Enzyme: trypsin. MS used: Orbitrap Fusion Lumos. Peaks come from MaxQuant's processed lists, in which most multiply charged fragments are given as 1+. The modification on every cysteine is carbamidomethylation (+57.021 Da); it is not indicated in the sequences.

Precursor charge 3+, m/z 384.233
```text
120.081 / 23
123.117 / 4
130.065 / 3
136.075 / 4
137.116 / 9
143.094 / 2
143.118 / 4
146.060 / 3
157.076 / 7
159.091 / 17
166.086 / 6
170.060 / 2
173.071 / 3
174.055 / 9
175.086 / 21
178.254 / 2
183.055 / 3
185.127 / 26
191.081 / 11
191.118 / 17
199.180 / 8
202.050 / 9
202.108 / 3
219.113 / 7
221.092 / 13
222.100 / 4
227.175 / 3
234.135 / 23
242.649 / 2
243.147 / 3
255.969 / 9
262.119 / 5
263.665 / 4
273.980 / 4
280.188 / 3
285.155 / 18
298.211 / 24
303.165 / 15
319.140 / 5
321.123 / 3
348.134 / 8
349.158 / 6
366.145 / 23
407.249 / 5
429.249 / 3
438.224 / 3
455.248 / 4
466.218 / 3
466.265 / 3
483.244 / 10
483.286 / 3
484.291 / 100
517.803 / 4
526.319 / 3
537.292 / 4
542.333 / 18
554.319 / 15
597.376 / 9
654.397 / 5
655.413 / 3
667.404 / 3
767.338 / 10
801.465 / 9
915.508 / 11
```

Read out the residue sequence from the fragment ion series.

Neutral mass 1149.677 Da (precursor m/z 384.233, 3+).

The y series is read from the C-terminus and starts from water plus a proton (19.018):
y1 185.127: +166.109 = R(+10.01)
y2 298.211: +113.084 = L/I
y3 484.291: +186.080 = W
y4 597.376: +113.085 = L/I
y5 654.397: +57.021 = G
y6 801.465: +147.068 = F
y7 915.508: +114.043 = N
What is left from the last y ion to MH+: 235.18 = unidentified residues

With a proton (1.007) as the starting point, the b ladder from the N-terminus reads:
b 554.319: +553.312 = unidentified residues
b 667.404: +113.085 = L/I
Step from the final b ion to the whole peptide (MH+ - H2O): 465.27 = unidentified residues

Sequence with mass gaps: <235.18>NFGLWLR[Label:13C(6)15N(4)]. L is written for L/I.

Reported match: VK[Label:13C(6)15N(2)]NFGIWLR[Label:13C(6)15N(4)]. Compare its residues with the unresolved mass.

235.18 = VK[Label:13C(6)15N(2)] (calculated 235.178)
Calculated mass 1149.678 Da; observed 1149.677 Da.

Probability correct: 0.99
Labelled peaks: 120.081 is imm F, 159.091 is imm W, 185.127 is y1, 234.135 is y3-NH3++, 242.649 is y3++, 262.119 is int(NF), 298.211 is y2, 319.140 is int(NFG), 455.248 is int(K[Label:13C(6)15N(2)]NFG), 484.291 is y3, 517.803 is y8-NH3++, 526.319 is a5, 537.292 is b5-NH3, 554.319 is b5, 597.376 is y4, 654.397 is y5, 667.404 is b6, 801.465 is y6, 915.508 is y7